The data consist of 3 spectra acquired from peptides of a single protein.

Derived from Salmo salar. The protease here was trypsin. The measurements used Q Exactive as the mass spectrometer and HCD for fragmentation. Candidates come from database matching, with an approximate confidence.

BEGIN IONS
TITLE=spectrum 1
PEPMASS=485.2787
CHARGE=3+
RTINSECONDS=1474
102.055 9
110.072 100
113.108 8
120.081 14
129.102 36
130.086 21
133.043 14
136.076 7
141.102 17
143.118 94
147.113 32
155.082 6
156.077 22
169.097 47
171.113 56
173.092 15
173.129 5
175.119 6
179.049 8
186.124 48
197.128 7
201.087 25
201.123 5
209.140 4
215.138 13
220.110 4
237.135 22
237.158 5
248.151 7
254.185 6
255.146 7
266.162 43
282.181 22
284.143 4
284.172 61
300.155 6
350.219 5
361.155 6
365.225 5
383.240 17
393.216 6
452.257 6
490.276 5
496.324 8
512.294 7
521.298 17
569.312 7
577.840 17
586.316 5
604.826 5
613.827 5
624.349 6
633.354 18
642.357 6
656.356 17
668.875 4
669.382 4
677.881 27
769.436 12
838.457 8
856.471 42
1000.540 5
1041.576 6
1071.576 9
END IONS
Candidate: VAELK[Carbamidomethyl]SLC[Carbamidomethyl]IVHK (90%)
Interpreted peaks: 102.055 is immonium E, 110.072 is immonium H, 129.102 is y1-H2O, 130.086 is y1-NH3, 133.043 is immonium C(cam), 143.118 is a2, 147.113 is y1, 171.113 is b2, 173.092 is int AE-CO, 173.129 is int SL-CO, 201.087 is int AE, 201.123 is int SL, 209.140 is int VH-CO, 237.135 is int VH, 266.162 is y2-H2O, 284.172 is y2, 300.155 is b3, 350.219 is int IVH, 361.155 is int SLC[Carbamidomethyl], 383.240 is y3, 452.257 is y11^3, 496.324 is y4, 512.294 is y8-H2O^2, 521.298 is y8^2, 577.840 is y9^2, 633.354 is y10-H2O^2, 642.357 is y10^2, 656.356 is y5, 668.875 is y11-H2O^2, 669.382 is y11-H2O^2 iso1, 677.881 is y11^2, 769.436 is y6, 838.457 is y7-H2O, 856.471 is y7, 1071.576 is b9

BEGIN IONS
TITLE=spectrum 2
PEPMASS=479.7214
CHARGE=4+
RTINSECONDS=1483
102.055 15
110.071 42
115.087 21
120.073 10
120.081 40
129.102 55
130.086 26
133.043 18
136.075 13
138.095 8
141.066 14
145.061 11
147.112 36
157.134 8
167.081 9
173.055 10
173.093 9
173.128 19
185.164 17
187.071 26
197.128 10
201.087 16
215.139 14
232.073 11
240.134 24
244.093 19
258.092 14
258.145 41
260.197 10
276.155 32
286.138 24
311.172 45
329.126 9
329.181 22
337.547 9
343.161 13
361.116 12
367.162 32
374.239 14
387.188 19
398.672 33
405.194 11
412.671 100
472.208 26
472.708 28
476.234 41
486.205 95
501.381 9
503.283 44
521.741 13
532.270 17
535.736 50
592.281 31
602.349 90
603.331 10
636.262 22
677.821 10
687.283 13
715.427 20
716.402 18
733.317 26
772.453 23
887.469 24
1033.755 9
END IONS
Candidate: C[Carbamidomethyl]KDEPGHFVLPC[Carbamidomethyl]AEEK (99%)
Interpreted peaks: 102.055 is immonium E, 110.071 is immonium H, 120.081 is immonium F, 129.102 is y1-H2O, 130.086 is y1-NH3, 133.043 is a1, 147.112 is y1, 173.093 is int AE-CO, 201.087 is int AE, 232.073 is int C[Carbamidomethyl]A, 258.092 is int PC[Carbamidomethyl], 258.145 is y2-H2O, 276.155 is y2, 329.126 is int PC[Carbamidomethyl]A, 361.116 is int C[Carbamidomethyl]AE, 367.162 is y6^2, 387.188 is y3-H2O, 405.194 is y3, 412.671 is b7^2, 476.234 is y4, 486.205 is b8^2, 535.736 is b9^2, 592.281 is b10^2, 636.262 is y5, 733.317 is y6

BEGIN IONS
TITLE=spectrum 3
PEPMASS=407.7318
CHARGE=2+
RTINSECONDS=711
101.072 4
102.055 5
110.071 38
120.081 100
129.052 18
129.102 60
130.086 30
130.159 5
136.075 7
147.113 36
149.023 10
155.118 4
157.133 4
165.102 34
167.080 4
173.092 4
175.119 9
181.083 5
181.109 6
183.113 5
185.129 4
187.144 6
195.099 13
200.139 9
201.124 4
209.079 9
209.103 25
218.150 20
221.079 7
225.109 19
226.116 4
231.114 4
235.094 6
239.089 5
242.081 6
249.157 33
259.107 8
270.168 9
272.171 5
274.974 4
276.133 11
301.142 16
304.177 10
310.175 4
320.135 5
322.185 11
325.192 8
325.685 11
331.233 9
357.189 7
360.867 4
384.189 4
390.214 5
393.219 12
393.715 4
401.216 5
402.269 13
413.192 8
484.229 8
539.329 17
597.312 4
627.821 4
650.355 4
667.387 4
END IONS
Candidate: FQHAIAK (99%)
Interpreted peaks: 101.072 is immonium Q, 110.071 is immonium H, 120.081 is immonium F, 129.102 is y1-H2O, 130.086 is y1-NH3, 147.113 is y1, 157.133 is int AI-CO, 181.109 is int HA-CO, 185.129 is int AI, 200.139 is y2-H2O, 201.124 is y2-NH3, 209.103 is int HA, 218.150 is y2, 259.107 is b2-NH3, 270.168 is y5^2, 276.133 is b2, 322.185 is int HAI, 325.685 is y6-NH3^2, 331.233 is y3, 402.269 is y4, 413.192 is b3, 484.229 is b4, 539.329 is y5, 597.312 is b5, 650.355 is y6-NH3, 667.387 is y6

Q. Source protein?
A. Albumin 2 (alb2, Q03156).

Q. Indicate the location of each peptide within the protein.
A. FQHAIAK (203-209), VAELKSLCIVHK (211-222), CKDEPGHFVLPCAEEK (460-475).

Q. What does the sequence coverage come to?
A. 35 of 608 amino acid residues (6%).